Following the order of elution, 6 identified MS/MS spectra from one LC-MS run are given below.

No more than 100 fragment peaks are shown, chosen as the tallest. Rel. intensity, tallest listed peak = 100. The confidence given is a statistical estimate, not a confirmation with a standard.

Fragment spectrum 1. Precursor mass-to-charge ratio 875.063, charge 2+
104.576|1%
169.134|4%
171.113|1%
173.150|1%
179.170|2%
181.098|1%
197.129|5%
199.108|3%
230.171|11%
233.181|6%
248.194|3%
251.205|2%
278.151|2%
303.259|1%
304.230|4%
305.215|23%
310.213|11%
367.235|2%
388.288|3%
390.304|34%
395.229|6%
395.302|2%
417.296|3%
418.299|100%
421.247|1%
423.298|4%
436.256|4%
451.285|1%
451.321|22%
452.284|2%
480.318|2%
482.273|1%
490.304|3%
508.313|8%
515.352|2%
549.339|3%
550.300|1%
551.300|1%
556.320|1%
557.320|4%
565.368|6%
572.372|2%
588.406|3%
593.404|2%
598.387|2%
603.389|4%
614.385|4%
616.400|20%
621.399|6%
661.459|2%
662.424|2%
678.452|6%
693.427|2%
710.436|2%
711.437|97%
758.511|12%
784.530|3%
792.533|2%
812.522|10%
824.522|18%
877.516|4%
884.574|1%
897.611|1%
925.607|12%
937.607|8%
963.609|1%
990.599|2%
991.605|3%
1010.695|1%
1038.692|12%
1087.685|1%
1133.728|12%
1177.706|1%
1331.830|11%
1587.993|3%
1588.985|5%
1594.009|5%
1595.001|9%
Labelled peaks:
y1: 451.321
y2: 614.385
y3: 711.437
y4: 824.522
y5: 937.607
y7: 1133.728
y9: 1331.830
b1: 418.299
b2: 515.352
b3: 616.400
b5: 812.522
b6: 925.607
b7: 1038.692
y3-H2O: 693.427
b3-H2O: 598.387
a1: 390.304
a3: 588.406
a5: 784.530
a6: 897.611
a7: 1010.695
internal PV-CO: 169.134
internal PT-CO: 171.113
internal PT-H2O: 181.098
internal PV: 197.129
internal PT: 199.108
internal PVL: 310.213
internal PTPV: 395.229
internal PVLL: 423.298
internal PTPVL: 508.313
internal PTPVLL: 621.399
whole tag: 305.215
Peptide candidates:
1) (tmtpro)-LPTPVLLPYK(tmtpro), probability 0.99
Calculated monoisotopic mass: 1748.1097 Da
Explained intensity: 76%

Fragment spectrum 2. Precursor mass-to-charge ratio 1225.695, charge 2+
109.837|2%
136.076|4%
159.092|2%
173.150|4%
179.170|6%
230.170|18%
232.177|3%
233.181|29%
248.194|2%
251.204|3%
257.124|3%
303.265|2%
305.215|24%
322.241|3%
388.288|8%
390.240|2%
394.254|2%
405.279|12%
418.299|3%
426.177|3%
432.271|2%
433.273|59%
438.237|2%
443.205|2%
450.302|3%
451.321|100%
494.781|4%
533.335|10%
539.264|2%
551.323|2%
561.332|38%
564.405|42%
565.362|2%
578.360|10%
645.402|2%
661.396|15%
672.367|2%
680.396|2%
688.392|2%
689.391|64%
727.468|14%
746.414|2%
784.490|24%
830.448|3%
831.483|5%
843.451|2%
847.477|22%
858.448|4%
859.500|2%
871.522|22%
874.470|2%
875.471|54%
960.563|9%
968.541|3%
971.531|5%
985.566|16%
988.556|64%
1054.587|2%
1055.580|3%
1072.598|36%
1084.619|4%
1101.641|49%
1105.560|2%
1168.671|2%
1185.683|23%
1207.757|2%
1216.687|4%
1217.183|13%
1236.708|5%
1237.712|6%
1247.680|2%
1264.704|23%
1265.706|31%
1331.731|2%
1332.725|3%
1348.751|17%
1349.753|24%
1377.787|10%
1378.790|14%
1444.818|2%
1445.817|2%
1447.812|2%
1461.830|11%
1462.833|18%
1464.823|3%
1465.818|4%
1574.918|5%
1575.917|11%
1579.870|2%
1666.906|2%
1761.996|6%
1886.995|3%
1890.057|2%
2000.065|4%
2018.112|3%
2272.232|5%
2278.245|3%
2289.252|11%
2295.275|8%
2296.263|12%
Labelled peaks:
y1: 451.321
y2: 564.405
y3: 727.468
y4: 784.490
y5: 871.522
y6: 985.566
y7: 1072.598
y8: 1185.683
y9: 1348.751
y10: 1461.830
y11: 1574.918
b1: 433.273
b2: 561.332
b3: 689.391
b4: 875.471
b5: 988.556
b6: 1101.641
b7: 1264.704
b8: 1377.787
b9: 1464.823
y6-NH3: 968.541
y7-H2O: 1054.587
y7-NH3: 1055.580
b3-NH3: 672.367
b4-NH3: 858.448
b5-NH3: 971.531
b6-NH3: 1084.619
b7-NH3: 1247.680
a1: 405.279
a2: 533.335
a3: 661.396
a4: 847.477
a5: 960.563
a7: 1236.708
parent-NH3^2: 1216.687
internal QQ: 257.124
internal LLY: 390.240
internal QQW: 443.205
Imm-Y: 136.076
Imm-W: 159.092
whole tag: 305.215
parent-NH3^2 iso1: 1217.183
a7 iso1: 1237.712
b7 iso1: 1265.706
y9 iso1: 1349.753
b8 iso1: 1378.790
y10 iso1: 1462.833
b9 iso1: 1465.818
y11 iso1: 1575.917
Peptide candidates:
1) (tmtpro)-QQQWLLYLSNSGYLK(tmtpro) picked at isotope +1, probability 0.99
Calculated monoisotopic mass: 2448.3662 Da
Explained intensity: 81%

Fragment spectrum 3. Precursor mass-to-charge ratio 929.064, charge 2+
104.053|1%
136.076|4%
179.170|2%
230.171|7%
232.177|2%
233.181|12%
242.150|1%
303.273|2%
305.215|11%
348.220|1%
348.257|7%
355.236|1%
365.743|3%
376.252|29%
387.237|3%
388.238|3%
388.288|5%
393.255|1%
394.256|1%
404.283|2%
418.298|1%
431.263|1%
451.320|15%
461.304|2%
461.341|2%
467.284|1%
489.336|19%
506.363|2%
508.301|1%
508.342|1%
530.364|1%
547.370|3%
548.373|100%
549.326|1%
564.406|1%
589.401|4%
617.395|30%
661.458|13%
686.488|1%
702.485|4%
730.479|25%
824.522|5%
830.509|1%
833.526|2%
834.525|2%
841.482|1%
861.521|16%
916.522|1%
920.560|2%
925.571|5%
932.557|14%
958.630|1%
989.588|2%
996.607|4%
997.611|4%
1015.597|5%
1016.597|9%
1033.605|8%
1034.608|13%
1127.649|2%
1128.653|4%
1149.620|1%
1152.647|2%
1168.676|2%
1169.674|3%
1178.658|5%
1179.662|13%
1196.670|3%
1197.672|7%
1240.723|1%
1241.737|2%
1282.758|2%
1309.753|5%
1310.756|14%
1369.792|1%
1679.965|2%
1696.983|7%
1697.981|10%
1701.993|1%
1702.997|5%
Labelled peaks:
y1: 451.320
y2: 548.373
y3: 661.458
y4: 824.522
y5: 925.571
y6: 996.607
y7: 1127.649
y8: 1240.723
b1: 376.252
b2: 489.336
b3: 617.395
b4: 730.479
b5: 861.521
b6: 932.557
b7: 1033.605
b8: 1196.670
b9: 1309.753
y2-H2O: 530.364
b7-H2O: 1015.597
b8-H2O: 1178.658
a1: 348.257
a2: 461.341
a3: 589.401
a4: 702.485
a5: 833.526
a8: 1168.676
internal LQ: 242.150
internal LQL: 355.236
Imm-M: 104.053
Imm-Y: 136.076
whole tag: 305.215
y6 iso1: 997.611
Peptide candidates:
1) (tmtpro)-ALQLMATYLPK(tmtpro), probability 0.99
Calculated monoisotopic mass: 1856.1091 Da
Explained intensity: 68%
Cleavage: one end was not made by the enzyme

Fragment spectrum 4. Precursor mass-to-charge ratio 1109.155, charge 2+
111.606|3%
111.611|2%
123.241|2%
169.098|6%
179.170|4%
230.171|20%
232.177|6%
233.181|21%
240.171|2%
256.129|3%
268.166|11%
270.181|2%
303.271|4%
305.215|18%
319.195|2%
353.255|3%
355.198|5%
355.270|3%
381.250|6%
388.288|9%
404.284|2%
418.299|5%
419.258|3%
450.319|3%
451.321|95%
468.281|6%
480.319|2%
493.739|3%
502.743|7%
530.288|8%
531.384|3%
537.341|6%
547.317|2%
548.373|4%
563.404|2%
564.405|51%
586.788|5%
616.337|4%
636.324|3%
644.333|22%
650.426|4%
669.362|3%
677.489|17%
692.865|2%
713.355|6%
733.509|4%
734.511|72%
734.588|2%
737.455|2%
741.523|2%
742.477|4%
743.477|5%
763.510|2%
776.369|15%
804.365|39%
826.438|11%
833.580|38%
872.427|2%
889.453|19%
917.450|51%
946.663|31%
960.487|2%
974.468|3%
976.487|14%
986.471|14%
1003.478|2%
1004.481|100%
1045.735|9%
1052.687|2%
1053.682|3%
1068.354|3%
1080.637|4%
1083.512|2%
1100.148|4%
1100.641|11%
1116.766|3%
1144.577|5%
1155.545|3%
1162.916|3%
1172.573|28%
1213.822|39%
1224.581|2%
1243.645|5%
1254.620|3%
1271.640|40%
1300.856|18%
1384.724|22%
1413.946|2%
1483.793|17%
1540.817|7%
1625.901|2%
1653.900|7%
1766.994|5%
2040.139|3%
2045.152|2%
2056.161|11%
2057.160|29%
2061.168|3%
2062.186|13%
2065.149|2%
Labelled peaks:
y1: 451.321
y2: 564.405
y3: 677.489
y4: 734.511
y5: 833.580
y6: 946.663
y7: 1045.735
y8: 1116.766
y9: 1213.822
y10: 1300.856
y11: 1413.946
b1: 419.258
b3: 547.317
b4: 644.333
b5: 804.365
b6: 917.450
b7: 1004.481
b9: 1172.573
b10: 1271.640
b11: 1384.724
b12: 1483.793
b13: 1540.817
b14: 1653.900
b15: 1766.994
b3-NH3: 530.288
b7-H2O: 986.471
b9-NH3: 1155.545
b10-NH3: 1254.620
a4: 616.337
a5: 776.369
a6: 889.453
a7: 976.487
a9: 1144.577
a10: 1243.645
a14: 1625.901
parent-H2O^2: 1100.148
parent-NH3^2: 1100.641
internal PA: 169.098
internal SPA: 256.129
internal PAV: 268.166
internal IVG: 270.181
internal SPAV: 355.198
internal PAVI: 381.250
internal PAVIV: 480.319
internal PAVIVG: 537.341
whole tag: 305.215
Peptide candidates:
1) (tmtpro)-NAGN(-nh3)C(cam)LSPAVIVGLLK(tmtpro), probability 0.85
Calculated monoisotopic mass: 2216.2848 Da
Explained intensity: 77%

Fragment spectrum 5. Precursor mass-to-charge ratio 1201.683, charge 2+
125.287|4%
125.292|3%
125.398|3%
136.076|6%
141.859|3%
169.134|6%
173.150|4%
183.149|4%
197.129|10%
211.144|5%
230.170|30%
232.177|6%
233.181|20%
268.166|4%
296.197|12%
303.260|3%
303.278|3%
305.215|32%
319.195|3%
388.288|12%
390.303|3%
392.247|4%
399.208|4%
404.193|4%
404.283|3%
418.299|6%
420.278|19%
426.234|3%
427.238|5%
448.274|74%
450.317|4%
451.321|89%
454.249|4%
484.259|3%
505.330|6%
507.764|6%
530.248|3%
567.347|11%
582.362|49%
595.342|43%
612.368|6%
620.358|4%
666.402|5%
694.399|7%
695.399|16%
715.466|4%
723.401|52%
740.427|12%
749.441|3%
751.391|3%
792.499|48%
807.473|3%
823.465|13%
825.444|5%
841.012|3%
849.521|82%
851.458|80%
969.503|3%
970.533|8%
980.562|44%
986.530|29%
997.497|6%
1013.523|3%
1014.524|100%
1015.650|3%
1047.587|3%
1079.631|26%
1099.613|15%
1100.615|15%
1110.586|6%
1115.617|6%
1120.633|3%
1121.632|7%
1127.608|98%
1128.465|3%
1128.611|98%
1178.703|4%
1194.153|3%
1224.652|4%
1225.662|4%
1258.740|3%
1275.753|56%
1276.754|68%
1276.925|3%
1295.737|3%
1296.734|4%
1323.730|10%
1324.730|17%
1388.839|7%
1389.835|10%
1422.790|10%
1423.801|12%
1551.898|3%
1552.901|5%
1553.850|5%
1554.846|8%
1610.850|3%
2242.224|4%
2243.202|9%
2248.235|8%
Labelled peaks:
y1: 451.321
y2: 582.362
y4: 792.499
y5: 849.521
y6: 980.562
y7: 1079.631
y8: 1178.703
y9: 1275.753
y10: 1388.839
y11: 1551.898
b1: 448.274
b2: 595.342
b3: 723.401
b4: 851.458
b5: 1014.524
b6: 1127.608
b7: 1224.652
b8: 1323.730
b9: 1422.790
b10: 1553.850
b11: 1610.850
b5-NH3: 997.497
b6-NH3: 1110.586
a1: 420.278
a2: 567.347
a3: 695.399
a4: 823.465
a5: 986.530
a6: 1099.613
a8: 1295.737
internal PV-CO: 169.134
internal LP-CO: 183.149
internal PV: 197.129
internal LP: 211.144
internal GPL: 268.166
internal PVV: 296.197
internal MGPL: 399.208
internal FQQ: 404.193
internal PVVM: 427.238
internal PVVMG: 484.259
Imm-Y: 136.076
whole tag: 305.215
a6 iso1: 1100.615
b6 iso1: 1128.611
b7 iso1: 1225.662
y9 iso1: 1276.754
a8 iso1: 1296.734
y10 iso1: 1389.835
b9 iso1: 1423.801
y11 iso1: 1552.901
b10 iso1: 1554.846
Peptide candidates:
1) (tmtpro)-E(me)FQQYLPVVMGPLMK(tmtpro), probability 0.90
Calculated monoisotopic mass: 2401.3399 Da
Explained intensity: 83%

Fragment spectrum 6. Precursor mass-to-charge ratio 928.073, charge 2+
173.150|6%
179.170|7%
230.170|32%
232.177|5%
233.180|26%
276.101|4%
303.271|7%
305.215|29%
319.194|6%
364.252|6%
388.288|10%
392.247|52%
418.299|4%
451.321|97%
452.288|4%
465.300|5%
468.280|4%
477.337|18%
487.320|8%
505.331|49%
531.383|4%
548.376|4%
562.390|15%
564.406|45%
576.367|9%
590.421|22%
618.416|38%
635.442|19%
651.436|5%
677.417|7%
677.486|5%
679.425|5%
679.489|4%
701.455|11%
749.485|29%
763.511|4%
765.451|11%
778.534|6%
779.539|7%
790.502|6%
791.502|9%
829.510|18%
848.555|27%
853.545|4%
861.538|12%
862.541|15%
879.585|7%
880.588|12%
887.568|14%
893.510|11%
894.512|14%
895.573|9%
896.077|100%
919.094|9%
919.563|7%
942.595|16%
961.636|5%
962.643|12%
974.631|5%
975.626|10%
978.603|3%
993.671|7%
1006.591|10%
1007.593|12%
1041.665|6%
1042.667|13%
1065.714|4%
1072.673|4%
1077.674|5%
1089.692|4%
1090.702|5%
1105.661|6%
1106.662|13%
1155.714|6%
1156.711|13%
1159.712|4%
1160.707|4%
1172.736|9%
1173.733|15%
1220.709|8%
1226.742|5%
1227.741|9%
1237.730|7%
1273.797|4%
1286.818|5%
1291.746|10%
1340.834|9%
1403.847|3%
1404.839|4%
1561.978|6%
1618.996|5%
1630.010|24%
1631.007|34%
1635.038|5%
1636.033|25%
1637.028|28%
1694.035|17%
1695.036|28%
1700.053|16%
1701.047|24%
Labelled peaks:
y1: 451.321
y2: 564.406
y3: 635.442
y4: 749.485
y5: 848.555
y6: 961.636
y7: 1089.692
b1: 392.247
b2: 505.331
b3: 618.416
b4: 765.451
b5: 893.510
b6: 1006.591
b7: 1105.661
y7-NH3: 1072.673
y8-CH4SO: 1172.736
b2-H2O: 487.320
b4-CH4SO: 701.455
b5-CH4SO: 829.510
b6-CH4SO: 942.595
b7-CH4SO: 1041.665
b8-CH4SO: 1155.714
b9-CH4SO: 1226.742
a1: 364.252
a2: 477.337
a3: 590.421
a6: 978.603
a7: 1077.674
parent-CH4SO^2: 895.573
whole tag: 305.215
b5 iso1: 894.512
parent-CH4SO^2 iso1: 896.077
y6 iso1: 962.643
b6 iso1: 1007.593
b7-CH4SO iso1: 1042.667
y7 iso1: 1090.702
b7 iso1: 1106.662
b8-CH4SO iso1: 1156.711
y8-CH4SO iso1: 1173.733
b9-CH4SO iso1: 1227.741
Peptide candidates:
1) (tmtpro)-SIIM(ox)QIVNALK(tmtpro) picked at isotope +1, probability 0.99
Calculated monoisotopic mass: 1853.1305 Da
Explained intensity: 57%

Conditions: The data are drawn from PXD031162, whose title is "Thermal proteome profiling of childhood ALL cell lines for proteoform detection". The analysed material came from Homo sapiens. Experimental condition: material: cells; health: childhood B cell precursor acute lymphoblastic leukemia; extract: soluble protein after heat treatment; fraction: 56. The proteins were cleaved with trypsin. Acquired on Q Exactive HF with HCD.